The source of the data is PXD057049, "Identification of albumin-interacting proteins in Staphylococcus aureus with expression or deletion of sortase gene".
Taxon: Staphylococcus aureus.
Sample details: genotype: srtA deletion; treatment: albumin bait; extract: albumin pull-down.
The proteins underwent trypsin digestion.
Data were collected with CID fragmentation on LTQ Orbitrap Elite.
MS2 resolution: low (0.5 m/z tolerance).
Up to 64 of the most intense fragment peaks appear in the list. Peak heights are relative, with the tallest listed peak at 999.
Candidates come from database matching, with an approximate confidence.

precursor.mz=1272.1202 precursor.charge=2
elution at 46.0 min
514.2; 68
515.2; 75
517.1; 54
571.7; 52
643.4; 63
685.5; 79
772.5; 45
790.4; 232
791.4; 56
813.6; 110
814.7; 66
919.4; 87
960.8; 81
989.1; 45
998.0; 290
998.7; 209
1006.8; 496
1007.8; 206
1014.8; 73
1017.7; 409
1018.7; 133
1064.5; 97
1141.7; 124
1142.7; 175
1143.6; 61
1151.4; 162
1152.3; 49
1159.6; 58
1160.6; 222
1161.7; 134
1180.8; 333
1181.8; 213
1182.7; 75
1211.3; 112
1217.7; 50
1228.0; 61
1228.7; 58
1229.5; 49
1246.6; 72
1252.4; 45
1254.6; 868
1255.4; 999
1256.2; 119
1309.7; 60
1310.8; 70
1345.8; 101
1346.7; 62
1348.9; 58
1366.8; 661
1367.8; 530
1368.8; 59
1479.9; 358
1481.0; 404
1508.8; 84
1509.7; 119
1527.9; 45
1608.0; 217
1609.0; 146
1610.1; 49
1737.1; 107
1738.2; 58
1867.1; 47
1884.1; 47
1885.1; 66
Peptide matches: {"QNC[+71.0371]DQFEKLGEYGFQNALIVR": 0.70}
Observed mass: 2542.226 Da
Marked peaks: b4-H2O 514.2, b4-NH3 515.2, y5 571.7, b5-NH3 643.4, y6 685.5, b6-NH3 790.4, b6-NH3 isotope 791.4, y7 813.6, y7 isotope 814.7, b7-NH3 919.4, y8 960.8, y17++ 1006.8, y9 1017.7, y9 isotope 1018.7, b8 1064.5, y19++ 1151.4, b9-H2O 1159.6, b9-NH3 1160.6, b9-NH3 isotope 1161.7, y10 1180.8, y10 isotope 1181.8, b10-NH3 1217.7, y11 1309.7, b11-H2O 1345.8, y12-H2O 1348.9, y12 1366.8, y12 isotope 1367.8, y13 1479.9, y13 isotope 1481.0, b12-H2O 1508.8, b12-NH3 1509.7, y14 1608.0, y14 isotope 1609.0, y15 1737.1, y15 isotope 1738.2, y16-NH3 1867.1, y16 1884.1, y16 isotope 1885.1